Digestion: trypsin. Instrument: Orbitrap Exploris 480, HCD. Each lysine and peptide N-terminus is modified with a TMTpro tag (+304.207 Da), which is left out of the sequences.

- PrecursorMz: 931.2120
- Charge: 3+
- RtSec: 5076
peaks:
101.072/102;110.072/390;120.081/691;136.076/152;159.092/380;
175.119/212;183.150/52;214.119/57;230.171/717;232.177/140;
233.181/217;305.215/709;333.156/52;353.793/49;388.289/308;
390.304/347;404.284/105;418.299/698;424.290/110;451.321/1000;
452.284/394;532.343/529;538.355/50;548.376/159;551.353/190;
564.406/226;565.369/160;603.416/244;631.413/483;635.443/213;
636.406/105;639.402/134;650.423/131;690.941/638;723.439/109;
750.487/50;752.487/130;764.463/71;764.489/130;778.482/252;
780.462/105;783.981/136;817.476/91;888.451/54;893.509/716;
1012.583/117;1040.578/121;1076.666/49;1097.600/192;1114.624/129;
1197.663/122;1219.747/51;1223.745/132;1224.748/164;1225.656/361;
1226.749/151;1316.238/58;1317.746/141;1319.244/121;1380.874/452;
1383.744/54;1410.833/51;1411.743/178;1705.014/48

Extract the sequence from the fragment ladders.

Precursor record: m/z 931.2120 | charge 3+ | neutral mass 2790.614 Da.

y ions read from the C-terminal end; the starting point is water plus a proton (19.018):
y1 451.321: +432.303 = K(+304.21)
y2 564.406: +113.085 = L/I
y3 635.443: +71.037 = A
y4 764.489: +129.046 = E
y 1380.874: +616.385 = a gap (residues unknown)
Delta (MH+ - last y): 1410.75 = a gap (residues unknown)

b ladder, starting at 1.007 for a proton, read from the N-terminus:
b1 418.299: +417.292 = L/I with the terminal +304.21
b2 532.343: +114.044 = N
b3 631.413: +99.070 = V
b4 778.482: +147.069 = F
b5 893.509: +115.027 = D
b6 1040.578: +147.069 = F
b7 1097.600: +57.022 = G
b8 1225.656: +128.056 = Q
b9 1411.743: +186.087 = W

Result: LNVFDFGQW[616.385 Da]EALK, incomplete where a mass is shown. Read L as L or I.

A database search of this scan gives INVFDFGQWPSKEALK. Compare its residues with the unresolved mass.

PSK(+304.21) accounts for the 616.385 gap (calc. 616.387).
The whole peptide comes to 2790.589 Da, against 2790.614 measured.

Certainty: near certain, 99%
Labelled peaks: 451.32 [y1]; 564.41 [y2]; 635.44 [y3]; 764.49 [y4]; 1380.87 [y7]; 690.94 [y7^2]; 783.98 [y8^2]; 418.30 [b1]; 532.34 [b2]; 631.41 [b3]; 778.48 [b4]; 893.51 [b5]; 1040.58 [b6]; 1097.60 [b7]; 1225.66 [b8]; 1411.74 [b9]; 390.30 [a1]; 603.42 [a3]; 750.49 [a4]; 1012.58 [a6]; 1197.66 [a8]; 1383.74 [a9]; 214.12 [internal NV]; 333.16 [internal FGQ]; 817.48 [internal PSKEA]; 101.07 [imm Q]; 120.08 [imm F]; 159.09 [imm W]; 305.22 [cleaved tag]